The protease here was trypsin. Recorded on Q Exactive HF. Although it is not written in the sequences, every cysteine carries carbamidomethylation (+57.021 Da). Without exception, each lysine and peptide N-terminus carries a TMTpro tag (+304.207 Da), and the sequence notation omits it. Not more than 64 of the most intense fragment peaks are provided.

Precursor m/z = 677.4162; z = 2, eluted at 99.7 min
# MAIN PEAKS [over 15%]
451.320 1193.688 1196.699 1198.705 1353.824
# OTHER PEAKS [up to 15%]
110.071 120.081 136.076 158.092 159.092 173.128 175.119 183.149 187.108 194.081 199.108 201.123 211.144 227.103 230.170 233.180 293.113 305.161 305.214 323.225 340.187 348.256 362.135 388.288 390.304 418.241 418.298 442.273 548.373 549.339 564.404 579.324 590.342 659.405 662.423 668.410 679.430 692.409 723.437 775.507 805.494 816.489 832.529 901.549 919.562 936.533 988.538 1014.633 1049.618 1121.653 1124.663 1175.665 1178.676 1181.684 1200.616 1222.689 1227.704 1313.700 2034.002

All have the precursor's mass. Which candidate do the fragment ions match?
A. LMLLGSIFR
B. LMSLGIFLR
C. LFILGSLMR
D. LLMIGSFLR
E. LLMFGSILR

The answer is A.

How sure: firm, 99%
Marked peaks:
* 120.08 = immonium F
* 158.09 = y1-NH3
* 175.12 = y1
* 305.16 = y2-NH3
* 305.21 = tag ion
* 390.30 = a1
* 418.24 = y3-NH3
* 418.30 = b1
* 549.34 = b2
* 579.32 = y5
* 662.42 = b3
* 668.41 = p-H2O²⁺
* 692.41 = y6
* 775.51 = b4
* 805.49 = y7
* 832.53 = b5
* 901.55 = b6-H2O
* 919.56 = b6
* 936.53 = y8
* 1014.63 = b7-H2O
* 1353.82 = p